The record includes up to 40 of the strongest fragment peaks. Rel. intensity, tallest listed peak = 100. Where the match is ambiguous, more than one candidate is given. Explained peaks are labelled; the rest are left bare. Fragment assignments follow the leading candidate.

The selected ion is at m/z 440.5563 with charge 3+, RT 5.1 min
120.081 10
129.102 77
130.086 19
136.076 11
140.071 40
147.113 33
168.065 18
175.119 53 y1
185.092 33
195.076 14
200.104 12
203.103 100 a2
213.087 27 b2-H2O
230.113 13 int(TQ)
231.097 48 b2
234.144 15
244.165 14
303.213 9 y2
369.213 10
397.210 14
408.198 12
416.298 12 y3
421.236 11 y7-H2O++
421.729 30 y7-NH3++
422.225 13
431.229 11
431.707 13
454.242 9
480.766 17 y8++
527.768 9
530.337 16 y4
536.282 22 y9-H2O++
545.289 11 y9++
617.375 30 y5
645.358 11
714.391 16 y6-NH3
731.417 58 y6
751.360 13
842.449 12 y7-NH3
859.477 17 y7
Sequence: TEETQNSNLKR, 0.99
Mods: none
Theoretical neutral mass: 1318.6477 Da
Backbone bonds with an ion: 9 of 10
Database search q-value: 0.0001
Taxon: Arabidopsis thaliana
Measured neutral mass: 1318.647 Da
Residues whose order the peaks leave open: T1-E2

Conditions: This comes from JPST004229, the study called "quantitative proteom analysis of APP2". The sample is from Arabidopsis thaliana. Proteins were cut into peptides with trypsin. Acquisition: HCD on Orbitrap Exploris 480.